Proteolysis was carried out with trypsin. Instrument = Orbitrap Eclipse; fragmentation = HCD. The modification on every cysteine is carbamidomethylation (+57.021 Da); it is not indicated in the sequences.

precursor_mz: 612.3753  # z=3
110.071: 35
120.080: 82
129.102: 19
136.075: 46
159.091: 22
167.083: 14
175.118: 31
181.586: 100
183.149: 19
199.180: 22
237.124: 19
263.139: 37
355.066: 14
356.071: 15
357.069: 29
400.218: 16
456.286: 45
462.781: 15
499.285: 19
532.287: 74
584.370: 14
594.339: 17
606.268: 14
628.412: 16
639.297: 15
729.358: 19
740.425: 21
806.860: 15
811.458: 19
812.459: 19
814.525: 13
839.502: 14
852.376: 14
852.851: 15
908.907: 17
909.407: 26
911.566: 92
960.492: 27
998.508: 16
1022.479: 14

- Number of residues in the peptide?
  Peptide length = 17 residues.

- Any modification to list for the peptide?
  Nope.

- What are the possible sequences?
  SAQLVIQALPSVLINIR
Estimated confidence: 99%

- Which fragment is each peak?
  175.118 (y1), 628.412 (y5), 911.566 (y8), 456.286 (y8^2), 400.218 (b4), 499.285 (b5), 740.425 (b7), 811.458 (b8), 812.459 (b8 isotope)

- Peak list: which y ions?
  y1, y5 and y8.